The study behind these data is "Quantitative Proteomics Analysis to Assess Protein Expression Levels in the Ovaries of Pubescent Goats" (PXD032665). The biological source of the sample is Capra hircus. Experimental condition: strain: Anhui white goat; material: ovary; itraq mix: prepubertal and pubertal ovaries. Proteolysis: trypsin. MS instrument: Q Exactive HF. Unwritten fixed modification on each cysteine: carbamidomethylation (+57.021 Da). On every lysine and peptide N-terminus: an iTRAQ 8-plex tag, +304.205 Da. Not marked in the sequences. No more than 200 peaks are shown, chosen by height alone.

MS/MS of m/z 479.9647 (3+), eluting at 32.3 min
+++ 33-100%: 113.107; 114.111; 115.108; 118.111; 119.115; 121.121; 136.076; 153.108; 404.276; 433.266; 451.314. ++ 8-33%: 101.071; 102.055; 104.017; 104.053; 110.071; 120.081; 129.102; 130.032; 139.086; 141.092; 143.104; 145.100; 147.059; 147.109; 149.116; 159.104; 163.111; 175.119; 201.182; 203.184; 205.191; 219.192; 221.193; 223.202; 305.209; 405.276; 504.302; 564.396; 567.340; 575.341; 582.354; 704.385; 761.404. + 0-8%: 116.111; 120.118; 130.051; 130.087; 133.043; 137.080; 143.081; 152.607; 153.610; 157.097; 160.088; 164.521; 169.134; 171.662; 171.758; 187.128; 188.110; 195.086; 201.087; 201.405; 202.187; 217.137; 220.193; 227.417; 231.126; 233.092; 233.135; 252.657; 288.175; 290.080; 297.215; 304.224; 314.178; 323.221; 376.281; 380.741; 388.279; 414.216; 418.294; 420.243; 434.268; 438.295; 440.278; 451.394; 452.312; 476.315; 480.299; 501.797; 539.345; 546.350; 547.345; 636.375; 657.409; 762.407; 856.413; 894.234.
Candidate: QAAEGILK (confidence 80%); or QAAEGIIK (confidence 15%)
The I/L forms fit the peaks equally well.
Ion assignments (best match): 101.071 immonium Q, 102.055 immonium E, 113.107 reporter ion, 114.111 reporter ion, 115.108 reporter ion, 116.111 reporter ion, 118.111 reporter ion, 119.115 reporter ion, 120.118 reporter ion, 121.121 reporter ion, 305.209 intact tag, 433.266 b1, 434.268 b1 13C, 451.314 y1, 476.315 a2, 504.302 b2, 547.345 a3, 564.396 y2, 575.341 b3, 704.385 b4, 761.404 b5, 762.407 b5 13C